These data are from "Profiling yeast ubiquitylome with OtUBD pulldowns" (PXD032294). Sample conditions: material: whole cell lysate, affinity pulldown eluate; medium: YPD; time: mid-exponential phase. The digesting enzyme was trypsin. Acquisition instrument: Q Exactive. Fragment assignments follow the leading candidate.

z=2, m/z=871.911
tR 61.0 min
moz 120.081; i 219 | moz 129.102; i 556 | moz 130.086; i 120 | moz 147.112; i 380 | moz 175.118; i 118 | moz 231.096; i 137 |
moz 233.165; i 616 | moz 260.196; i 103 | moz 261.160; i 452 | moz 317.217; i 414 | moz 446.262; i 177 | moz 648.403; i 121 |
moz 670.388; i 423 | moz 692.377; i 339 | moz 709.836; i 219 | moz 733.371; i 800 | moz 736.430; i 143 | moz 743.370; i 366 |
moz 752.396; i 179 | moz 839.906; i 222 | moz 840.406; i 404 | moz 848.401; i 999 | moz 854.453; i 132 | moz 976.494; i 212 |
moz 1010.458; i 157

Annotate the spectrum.
m/z 120.081: Imm-F
m/z 129.102: y(1)-18
m/z 130.086: y(1)-17
m/z 147.112: y(1)
m/z 231.096: internal-TE
m/z 233.165: a(2)
m/z 260.196: y(2)
m/z 261.160: b(2)
m/z 317.217: y(3)
m/z 446.262: y(4)
m/z 733.371: y(7)
m/z 839.906: precursor-64(2+)
m/z 840.406: precursor-64(2+) isotope
m/z 848.401: y(8)
m/z 976.494: y(9)
m/z 1010.458: b(8)

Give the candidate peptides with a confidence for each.
IFTEEM[Oxidation]KN[Deamidated]GTEEGLK [firm]

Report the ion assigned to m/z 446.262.
Peak m/z 446.262 -> y(4): the last 4 residues (EGLK), charge 1+.

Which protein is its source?
Glutamate--tRNA ligase, cytoplasmic (GUS1, P46655), residues 326 to 340.